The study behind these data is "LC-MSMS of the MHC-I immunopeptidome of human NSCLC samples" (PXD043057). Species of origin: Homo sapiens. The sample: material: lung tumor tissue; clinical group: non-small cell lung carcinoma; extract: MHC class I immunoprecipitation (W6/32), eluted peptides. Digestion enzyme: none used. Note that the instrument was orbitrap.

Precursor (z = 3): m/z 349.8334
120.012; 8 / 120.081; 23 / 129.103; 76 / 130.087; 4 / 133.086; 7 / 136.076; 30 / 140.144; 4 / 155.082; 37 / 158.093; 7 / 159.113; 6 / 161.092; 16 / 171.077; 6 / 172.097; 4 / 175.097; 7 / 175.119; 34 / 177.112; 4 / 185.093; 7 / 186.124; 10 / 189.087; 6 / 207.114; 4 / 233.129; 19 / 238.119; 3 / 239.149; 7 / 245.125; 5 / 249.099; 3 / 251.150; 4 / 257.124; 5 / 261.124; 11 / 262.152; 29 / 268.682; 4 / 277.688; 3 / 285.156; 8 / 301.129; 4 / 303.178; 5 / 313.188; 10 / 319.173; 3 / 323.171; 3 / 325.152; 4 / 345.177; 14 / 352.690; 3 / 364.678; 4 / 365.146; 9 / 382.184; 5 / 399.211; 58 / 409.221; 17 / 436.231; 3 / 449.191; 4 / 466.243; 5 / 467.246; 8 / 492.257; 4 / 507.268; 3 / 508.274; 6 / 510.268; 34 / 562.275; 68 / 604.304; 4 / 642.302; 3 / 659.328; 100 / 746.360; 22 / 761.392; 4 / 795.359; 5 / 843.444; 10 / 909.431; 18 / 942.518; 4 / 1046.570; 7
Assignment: EATSPYHSR (near certain)
Modified residues: none
Theoretical neutral mass: 1046.4781 Da
Explained intensity: 51%
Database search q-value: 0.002
Source protein: Lysine-specific demethylase 7A (KDM7A, Q6ZMT4)
Organism: Homo sapiens
Neutral mass: 1046.478 Da
Ion assignments: {"y1": 175.119, "y2": 262.152, "y3": 399.211, "y4": 562.275, "y5": 659.328, "y6": 746.360, "y1-NH3": 158.093, "y2-NH3": 245.125, "y3-NH3": 382.184, "y5-NH3": 642.302, "y6-H2O^2+": 364.678, "TS-CO internal": 161.092, "TS-H2O internal": 171.077, "SP internal": 185.093, "TS internal": 189.087, "PY-CO internal": 233.129, "PY internal": 261.124, "YH internal": 301.129, "immonium Y": 136.076}